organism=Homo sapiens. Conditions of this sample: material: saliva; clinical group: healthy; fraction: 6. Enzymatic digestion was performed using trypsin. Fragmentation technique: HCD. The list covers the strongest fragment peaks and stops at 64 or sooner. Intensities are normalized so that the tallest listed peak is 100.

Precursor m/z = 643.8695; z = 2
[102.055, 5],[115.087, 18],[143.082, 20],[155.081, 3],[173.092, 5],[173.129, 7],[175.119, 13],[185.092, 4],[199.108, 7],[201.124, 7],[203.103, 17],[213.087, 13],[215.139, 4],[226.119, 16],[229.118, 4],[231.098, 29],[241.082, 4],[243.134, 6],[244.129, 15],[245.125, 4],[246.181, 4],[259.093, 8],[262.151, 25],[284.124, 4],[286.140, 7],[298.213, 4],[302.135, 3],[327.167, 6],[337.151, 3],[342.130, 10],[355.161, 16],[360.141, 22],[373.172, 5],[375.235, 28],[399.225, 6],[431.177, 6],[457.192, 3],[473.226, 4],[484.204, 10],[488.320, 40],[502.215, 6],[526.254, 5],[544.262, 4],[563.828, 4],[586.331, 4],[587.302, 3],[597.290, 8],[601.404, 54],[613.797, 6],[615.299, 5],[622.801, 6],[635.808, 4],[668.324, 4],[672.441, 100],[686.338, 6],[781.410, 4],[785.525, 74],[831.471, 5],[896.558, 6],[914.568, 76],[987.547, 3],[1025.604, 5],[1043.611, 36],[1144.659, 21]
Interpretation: AATQ[+0.9840]ELALLISR
Reliability: 0.99
Other contenders: none
Modified residues: deamidation on Q4; Elemental formula: C56H99N15O19; Matched intensity: 90%; From protein: Envoplakin (EVPL, Q92817); Protein positions: 34-45
Labelled peaks:
mz,ion
102.055,imm E
115.087,a2
143.082,b2
155.081,int(AT-H2O)
173.092,int(AT)
173.129,int(IS-CO)
175.119,y1
201.124,int(IS)
203.103,int(TQ[+0.9840]-CO)
213.087,int(TQ[+0.9840]-H2O)
215.139,int(EL-CO)
226.119,b3-H2O
231.098,int(TQ[+0.9840])
241.082,int(Q[+0.9840]E-H2O)
243.134,int(EL)
244.129,b3
245.125,y2-NH3
259.093,int(Q[+0.9840]E)
262.151,y2
284.124,int(ATQ[+0.9840]-H2O)
298.213,int(LAL)
302.135,int(ATQ[+0.9840])
342.130,int(TQ[+0.9840]E-H2O)
355.161,b4-H2O
360.141,int(TQ[+0.9840]E)
373.172,b4
375.235,y3
431.177,int(ATQ[+0.9840]E)
473.226,int(TQ[+0.9840]EL)
484.204,b5-H2O
488.320,y4
502.215,b5
563.828,y10-H2O++
587.302,a6
597.290,b6-H2O
601.404,y5
615.299,b6
668.324,b7-H2O
672.441,y6
686.338,b7
781.410,b8-H2O
785.525,y7
896.558,y8-H2O
914.568,y8
1043.611,y9
1144.659,y10